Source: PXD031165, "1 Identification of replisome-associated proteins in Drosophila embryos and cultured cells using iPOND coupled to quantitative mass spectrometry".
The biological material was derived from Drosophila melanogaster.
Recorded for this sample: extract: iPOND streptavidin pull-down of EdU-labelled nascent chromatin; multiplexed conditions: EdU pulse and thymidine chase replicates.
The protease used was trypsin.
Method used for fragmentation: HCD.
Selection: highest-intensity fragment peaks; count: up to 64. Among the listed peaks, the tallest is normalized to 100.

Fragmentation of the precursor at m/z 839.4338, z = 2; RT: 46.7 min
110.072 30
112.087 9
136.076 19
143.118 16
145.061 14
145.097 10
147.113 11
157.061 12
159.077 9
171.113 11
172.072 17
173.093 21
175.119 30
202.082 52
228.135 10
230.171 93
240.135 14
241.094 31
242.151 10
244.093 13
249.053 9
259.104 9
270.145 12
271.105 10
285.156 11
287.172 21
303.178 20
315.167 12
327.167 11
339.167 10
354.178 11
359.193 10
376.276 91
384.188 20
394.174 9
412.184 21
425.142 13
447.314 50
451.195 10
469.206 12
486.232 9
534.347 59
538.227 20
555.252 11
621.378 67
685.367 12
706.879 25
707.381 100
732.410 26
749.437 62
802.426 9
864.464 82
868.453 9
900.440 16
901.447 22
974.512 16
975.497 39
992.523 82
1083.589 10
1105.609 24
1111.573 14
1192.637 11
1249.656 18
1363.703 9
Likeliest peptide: SGGLNGSIQDQSSAK[TMT6plex]
P(correct): 0.99
Chemical formula: C65[13C]4H117N20[15N]O27; Monoisotopic mass: 1676.8532 Da; Matched intensity: 66%; Bond coverage: 13 of 14; From protein: Regulatory protein zeste (Dmel\CG3548, Q9W140); Position in protein: 409-423
Marked peaks: 143.118 = internal-GL-CO, 145.061 = b(2), 159.077 = internal-SA, 171.113 = internal-GL, 172.072 = internal-NG, 202.082 = b(3), 228.135 = internal-LN, 230.171 = intact tag, 241.094 = internal-NGS-H2O, 242.151 = internal-IQ, 244.093 = internal-QD, 259.104 = internal-NGS, 285.156 = internal-GLN, 287.172 = a(4), 315.167 = b(4), 376.276 = y(1), 412.184 = b(5)-NH3, 447.314 = y(2), 469.206 = b(6)-NH3, 486.232 = b(6), 534.347 = y(3), 555.252 = b(7)-H2O, 621.378 = y(4), 732.410 = y(5)-NH3, 749.437 = y(5), 864.464 = y(6), 974.512 = y(7)-H2O, 975.497 = y(7)-NH3, 992.523 = y(7), 1105.609 = y(8), 1192.637 = y(9), 1249.656 = y(10), 1363.703 = y(11)